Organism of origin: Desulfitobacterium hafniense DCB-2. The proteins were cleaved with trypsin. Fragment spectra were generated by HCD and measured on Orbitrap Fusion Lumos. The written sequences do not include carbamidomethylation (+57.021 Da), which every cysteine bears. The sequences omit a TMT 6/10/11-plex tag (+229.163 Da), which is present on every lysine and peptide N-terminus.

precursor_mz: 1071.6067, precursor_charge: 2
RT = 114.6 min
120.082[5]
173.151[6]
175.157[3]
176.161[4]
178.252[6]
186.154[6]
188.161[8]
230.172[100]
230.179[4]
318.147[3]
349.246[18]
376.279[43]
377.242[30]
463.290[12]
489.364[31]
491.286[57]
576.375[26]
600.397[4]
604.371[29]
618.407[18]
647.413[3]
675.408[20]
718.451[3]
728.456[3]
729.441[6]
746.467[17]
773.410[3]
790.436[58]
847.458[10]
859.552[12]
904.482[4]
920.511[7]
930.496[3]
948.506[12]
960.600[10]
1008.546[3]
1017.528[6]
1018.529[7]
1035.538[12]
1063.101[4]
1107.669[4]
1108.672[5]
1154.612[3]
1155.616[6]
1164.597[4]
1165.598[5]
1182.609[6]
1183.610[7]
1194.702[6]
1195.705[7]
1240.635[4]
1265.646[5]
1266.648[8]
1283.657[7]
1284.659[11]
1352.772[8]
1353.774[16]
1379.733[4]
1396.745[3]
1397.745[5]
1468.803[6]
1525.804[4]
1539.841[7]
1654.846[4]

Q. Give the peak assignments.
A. imm. F at 120.082 | cleaved tag at 230.172 | a1 at 349.246 | y1 at 376.279 | b1 at 377.242 | a2 at 463.290 | y2 at 489.364 | b2 at 491.286 | a3 at 576.375 | y3-H2O at 600.397 | b3 at 604.371 | y3 at 618.407 | a4 at 647.413 | b4 at 675.408 | y4-H2O at 728.456 | y4-NH3 at 729.441 | y4 at 746.467 | b5-NH3 at 773.410 | b5 at 790.436 | b6 at 847.458 | y5 at 859.552 | a7 at 920.511 | b7-H2O at 930.496 | b7 at 948.506 | y6 at 960.600 | b8-H2O at 1017.528 | b8-H2O iso1 at 1018.529 | b8 at 1035.538 | parent-NH3^2 at 1063.101 | y7 at 1107.669 | y7 iso1 at 1108.672 | a9 at 1154.612 | b9-H2O at 1164.597 | b9-H2O iso1 at 1165.598 | b9 at 1182.609 | b9 iso1 at 1183.610 | y8 at 1194.702 | y8 iso1 at 1195.705 | b10-H2O at 1265.646 | b10-H2O iso1 at 1266.648 | b10 at 1283.657 | y10 at 1352.772 | b11 at 1396.745 | b11 iso1 at 1397.745

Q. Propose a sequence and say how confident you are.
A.
#1 FNLADGTSFTLQELK	0.99